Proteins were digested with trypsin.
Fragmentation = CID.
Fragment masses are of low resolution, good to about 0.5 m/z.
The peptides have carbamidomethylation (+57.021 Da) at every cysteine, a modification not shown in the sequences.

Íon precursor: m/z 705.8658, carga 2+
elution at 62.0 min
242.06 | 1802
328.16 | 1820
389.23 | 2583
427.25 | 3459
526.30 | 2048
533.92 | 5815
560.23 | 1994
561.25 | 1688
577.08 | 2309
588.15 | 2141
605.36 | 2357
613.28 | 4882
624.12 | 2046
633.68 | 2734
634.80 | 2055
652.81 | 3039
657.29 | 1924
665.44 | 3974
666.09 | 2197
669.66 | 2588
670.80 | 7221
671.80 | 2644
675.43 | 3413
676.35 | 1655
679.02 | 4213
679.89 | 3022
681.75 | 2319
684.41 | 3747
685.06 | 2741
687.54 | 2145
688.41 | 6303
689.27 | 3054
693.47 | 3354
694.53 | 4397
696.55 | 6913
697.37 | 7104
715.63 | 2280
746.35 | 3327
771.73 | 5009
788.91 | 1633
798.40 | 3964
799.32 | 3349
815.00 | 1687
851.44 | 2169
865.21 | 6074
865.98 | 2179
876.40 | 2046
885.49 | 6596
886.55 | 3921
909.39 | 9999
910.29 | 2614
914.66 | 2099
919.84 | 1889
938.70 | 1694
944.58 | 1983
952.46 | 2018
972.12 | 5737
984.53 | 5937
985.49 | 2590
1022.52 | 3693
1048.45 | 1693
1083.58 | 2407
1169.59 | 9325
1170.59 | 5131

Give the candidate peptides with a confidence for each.
#1 LQFIYADLGDQK | high, 99%

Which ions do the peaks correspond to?
y8 (909.39) | y10 (1169.59) | p-18^2 (696.55) | y10 M+1 (1170.59) | b5 (665.44) | y9 (1022.52) | y6 (675.43) | y7 (746.35) | y8 M+1 (910.29) | b3 (389.23) | b7 (851.44) | y5 (560.23) | y6-18 (657.29) | b2 (242.06) | y6 M+1 (676.35)